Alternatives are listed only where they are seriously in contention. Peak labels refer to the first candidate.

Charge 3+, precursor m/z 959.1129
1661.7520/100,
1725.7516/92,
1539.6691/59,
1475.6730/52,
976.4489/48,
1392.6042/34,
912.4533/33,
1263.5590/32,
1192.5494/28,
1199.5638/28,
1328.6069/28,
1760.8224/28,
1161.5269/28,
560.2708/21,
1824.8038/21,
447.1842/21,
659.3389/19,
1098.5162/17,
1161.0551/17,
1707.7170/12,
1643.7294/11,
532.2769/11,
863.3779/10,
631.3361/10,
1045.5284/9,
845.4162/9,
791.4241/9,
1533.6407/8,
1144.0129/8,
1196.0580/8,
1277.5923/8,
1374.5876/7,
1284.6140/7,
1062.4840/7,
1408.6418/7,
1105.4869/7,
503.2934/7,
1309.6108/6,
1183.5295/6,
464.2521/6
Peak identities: y4 = 503.2934, y8 = 976.4489, y9 = 1105.4869, y11 = 1263.5590, y12 = 1392.6042, y13 = 1539.6691, y14 = 1725.7516, y14++ = 863.3779, y15 = 1824.8038, y18++ = 1062.4840, y19++ = 1144.0129, y20++ = 1192.5494, y8-CH4SO = 912.4533, y10-CH4SO = 1098.5162, y11-CH4SO = 1199.5638, y12-CH4SO = 1328.6069, y12-H2O = 1374.5876, y13-CH4SO = 1475.6730, y14-CH4SO = 1661.7520, y15-CH4SO = 1760.8224, y20-H2O++ = 1183.5295, internal PYAD = 447.1842, internal PYADL = 560.2708, internal PYADLV = 659.3389
Assignment: GLSYAPYADLVWFETGEPNM[Oxidation]DEARK
Posterior probability: 0.99
Competing matches: none
Modified residues: oxidation on M20; Calculated monoisotopic mass: 2874.3171 Da; Bonds covered: 11 of 24; Neutral mass: 2874.317 Da

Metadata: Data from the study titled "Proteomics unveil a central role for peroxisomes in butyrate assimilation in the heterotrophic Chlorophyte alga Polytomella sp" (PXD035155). Material from Polytomella sp. SAG 198.80 was analysed. Recorded for this sample: strain: SAG 198.80; material: cells; medium: HBP medium with butyrate (1 gC/L); time: exponential growth phase. Proteins were digested with trypsin. Instrument | Q Exactive HF.